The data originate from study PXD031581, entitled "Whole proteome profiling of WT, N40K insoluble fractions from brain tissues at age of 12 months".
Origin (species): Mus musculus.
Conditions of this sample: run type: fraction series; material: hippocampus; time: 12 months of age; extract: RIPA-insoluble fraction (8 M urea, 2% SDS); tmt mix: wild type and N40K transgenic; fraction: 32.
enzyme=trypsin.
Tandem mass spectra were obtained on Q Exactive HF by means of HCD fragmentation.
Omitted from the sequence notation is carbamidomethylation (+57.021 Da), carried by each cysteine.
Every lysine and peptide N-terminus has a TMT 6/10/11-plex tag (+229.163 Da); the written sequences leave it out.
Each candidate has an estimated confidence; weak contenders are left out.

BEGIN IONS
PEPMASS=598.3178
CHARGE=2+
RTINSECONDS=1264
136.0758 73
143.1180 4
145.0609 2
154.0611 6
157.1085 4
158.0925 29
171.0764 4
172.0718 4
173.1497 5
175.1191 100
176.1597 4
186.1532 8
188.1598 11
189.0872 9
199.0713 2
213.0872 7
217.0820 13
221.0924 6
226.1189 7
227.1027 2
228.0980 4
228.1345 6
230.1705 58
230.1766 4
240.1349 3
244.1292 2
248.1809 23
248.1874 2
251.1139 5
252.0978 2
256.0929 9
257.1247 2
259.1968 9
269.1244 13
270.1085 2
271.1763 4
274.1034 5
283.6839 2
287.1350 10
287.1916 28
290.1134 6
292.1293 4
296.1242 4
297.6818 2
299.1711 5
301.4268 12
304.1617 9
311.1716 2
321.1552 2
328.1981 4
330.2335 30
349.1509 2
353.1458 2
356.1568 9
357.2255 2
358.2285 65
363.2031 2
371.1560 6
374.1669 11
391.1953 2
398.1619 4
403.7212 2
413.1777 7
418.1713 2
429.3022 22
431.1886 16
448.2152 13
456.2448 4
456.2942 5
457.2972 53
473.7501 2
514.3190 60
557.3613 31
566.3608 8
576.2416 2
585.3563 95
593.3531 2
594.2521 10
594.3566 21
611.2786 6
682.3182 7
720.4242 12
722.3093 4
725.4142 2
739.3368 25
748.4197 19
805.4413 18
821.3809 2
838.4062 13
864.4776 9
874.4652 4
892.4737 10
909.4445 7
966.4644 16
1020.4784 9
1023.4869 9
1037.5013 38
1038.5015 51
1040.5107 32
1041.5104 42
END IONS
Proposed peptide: GAVGAYGSER (confidence 99%)
Mods: only the fixed ones
Formula: C48[13C]4H83N14[15N]O17
Explained intensity: 68%
Organism: Mus musculus
Peak labels: 175.1191 [y1], 304.1617 [y2], 391.1953 [y3], 448.2152 [y4], 611.2786 [y5], 682.3182 [y6], 739.3368 [y7], 838.4062 [y8], 909.4445 [y9], 287.1916 [b1], 358.2285 [b2], 457.2972 [b3], 514.3190 [b4], 585.3563 [b5], 748.4197 [b6], 805.4413 [b7], 892.4737 [b8], 157.1085 [y1-H2O], 158.0925 [y1-NH3], 287.1350 [y2-NH3], 374.1669 [y3-NH3], 431.1886 [y4-NH3], 594.2521 [y5-NH3], 722.3093 [y7-NH3], 821.3809 [y8-NH3], 874.4652 [b8-H2O], 259.1968 [a1], 330.2335 [a2], 429.3022 [a3], 557.3613 [a5], 720.4242 [a6], 864.4776 [a8], 145.0609 [GS internal], 189.0872 [SE-CO internal], 199.0713 [SE-H2O internal], 217.0820 [SE internal], 221.0924 [YG internal], 228.1345 [AVG internal], 256.0929 [GSE-H2O internal], 274.1034 [GSE internal], 292.1293 [GAY internal], 299.1711 [AVGA internal], 349.1509 [GAYG internal], 136.0758 [immonium Y], 230.1705 [cleaved tag]